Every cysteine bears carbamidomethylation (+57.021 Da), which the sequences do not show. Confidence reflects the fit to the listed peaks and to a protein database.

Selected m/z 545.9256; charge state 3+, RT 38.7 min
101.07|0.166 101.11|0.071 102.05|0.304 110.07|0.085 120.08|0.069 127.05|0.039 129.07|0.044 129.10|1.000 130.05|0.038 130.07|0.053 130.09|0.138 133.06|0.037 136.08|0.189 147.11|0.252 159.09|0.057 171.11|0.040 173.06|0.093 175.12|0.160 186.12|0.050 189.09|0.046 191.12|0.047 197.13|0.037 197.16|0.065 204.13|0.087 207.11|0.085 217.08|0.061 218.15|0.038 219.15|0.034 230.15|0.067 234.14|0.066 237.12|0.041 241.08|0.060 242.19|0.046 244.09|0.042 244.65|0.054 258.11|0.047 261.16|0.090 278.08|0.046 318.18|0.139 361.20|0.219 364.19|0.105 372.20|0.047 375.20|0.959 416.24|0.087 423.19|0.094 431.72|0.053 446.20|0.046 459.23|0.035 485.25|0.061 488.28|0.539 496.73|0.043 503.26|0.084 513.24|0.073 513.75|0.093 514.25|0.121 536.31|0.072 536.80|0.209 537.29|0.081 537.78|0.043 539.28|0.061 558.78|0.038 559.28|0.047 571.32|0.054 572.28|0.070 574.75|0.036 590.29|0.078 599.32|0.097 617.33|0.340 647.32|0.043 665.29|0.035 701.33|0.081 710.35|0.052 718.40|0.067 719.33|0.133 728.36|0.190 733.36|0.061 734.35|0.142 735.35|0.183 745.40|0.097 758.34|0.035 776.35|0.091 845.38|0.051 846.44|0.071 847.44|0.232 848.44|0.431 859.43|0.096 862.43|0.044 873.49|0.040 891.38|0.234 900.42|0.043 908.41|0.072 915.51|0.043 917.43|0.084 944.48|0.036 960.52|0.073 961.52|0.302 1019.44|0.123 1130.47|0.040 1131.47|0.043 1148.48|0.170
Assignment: KTWSSEGDQEIGGGGK
Match confidence: confident
Molecular formula: C68H106N20O27; Calculated monoisotopic mass: 1634.7536 Da; Precursor error: +0.8 ppm; Intensity explained: 56%; Order not shown by the fragments: K1-T2, W3-S4
Peak annotations:
| m/z | ion |
|---|---|
| 101.07 | imm(Q) |
| 101.11 | a1 |
| 102.05 | imm(E) |
| 129.10 | y1-18 |
| 130.09 | y1-17 |
| 147.11 | y1 |
| 159.09 | imm(W) |
| 171.11 | int IG |
| 173.06 | int GD |
| 186.12 | y2-18 |
| 189.09 | int SE-28 |
| 204.13 | y2 |
| 217.08 | int SE |
| 230.15 | b2 |
| 244.09 | int DQ |
| 244.65 | y6^2 |
| 258.11 | int QE |
| 261.16 | y3 |
| 318.18 | y4 |
| 364.19 | y8-18^2 |
| 375.20 | y5 |
| 446.20 | b8^2 |
| 485.25 | b4-18 |
| 488.28 | y6 |
| 503.26 | b4 |
| 572.28 | b5-18 |
| 574.75 | b10^2 |
| 590.29 | b5 |
| 599.32 | y7-18 |
| 617.33 | y7 |
| 719.33 | b6 |
| 728.36 | y8-17 |
| 758.34 | b7-18 |
| 776.35 | b7 |
| 891.38 | b8 |
| 917.43 | y10 |
| 1019.44 | b9 |
| 1130.47 | b10-18 |
| 1131.47 | b10-17 |
| 1148.48 | b10 |

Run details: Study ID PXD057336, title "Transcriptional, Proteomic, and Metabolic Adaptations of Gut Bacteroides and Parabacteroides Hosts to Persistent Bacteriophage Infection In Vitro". The digesting enzyme was trypsin. Spectra were recorded on Orbitrap Exploris 480 using HCD fragmentation.